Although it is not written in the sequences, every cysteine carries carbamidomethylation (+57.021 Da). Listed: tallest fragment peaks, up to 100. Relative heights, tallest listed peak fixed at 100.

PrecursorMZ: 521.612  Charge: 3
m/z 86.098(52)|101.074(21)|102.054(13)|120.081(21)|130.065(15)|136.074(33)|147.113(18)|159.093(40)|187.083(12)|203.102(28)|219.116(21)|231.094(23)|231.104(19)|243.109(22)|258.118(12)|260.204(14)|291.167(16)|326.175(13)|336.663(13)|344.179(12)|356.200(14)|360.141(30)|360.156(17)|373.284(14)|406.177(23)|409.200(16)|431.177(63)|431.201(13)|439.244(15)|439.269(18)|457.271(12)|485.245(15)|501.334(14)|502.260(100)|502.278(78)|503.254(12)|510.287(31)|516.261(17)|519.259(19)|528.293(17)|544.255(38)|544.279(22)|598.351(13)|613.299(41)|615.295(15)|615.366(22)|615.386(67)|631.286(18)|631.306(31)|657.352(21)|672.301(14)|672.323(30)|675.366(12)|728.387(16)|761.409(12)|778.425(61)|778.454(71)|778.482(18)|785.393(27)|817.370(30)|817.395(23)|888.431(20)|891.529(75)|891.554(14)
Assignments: 147.113 [y(1)] | 373.284 [y(3)] | 501.334 [y(4)] | 615.386 [y(5)] | 778.454 [y(6)] | 891.529 [y(7)] | 231.094 [b(2)] | 360.141 [b(3)] | 431.177 [b(4)] | 544.255 [b(5)] | 672.323 [b(6)] | 785.393 [b(7)] | 598.351 [y(5)-NH3] | 761.409 [y(6)-NH3] | 203.102 [a(2)] | 519.259 [int QLYN] | 86.098 [imm(L/I)] | 102.054 [imm(E)] | 136.074 [imm(Y)]
Putative IDs:
- TEEALQLYNQIIK (confidence 99%)
Theoretical neutral mass: 1561.8352 Da; Share of listed intensity explained: 38%; Backbone bonds with an ion: 10 of 12; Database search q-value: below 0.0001; Protein match: Signal recognition particle subunit SRP72 (SRP72, O76094); Residues: 242-254; Precursor neutral mass: 1561.814 Da

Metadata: The sample originates from Homo sapiens. Cleaved with trypsin. Instrument for these spectra: TripleTOF 5600.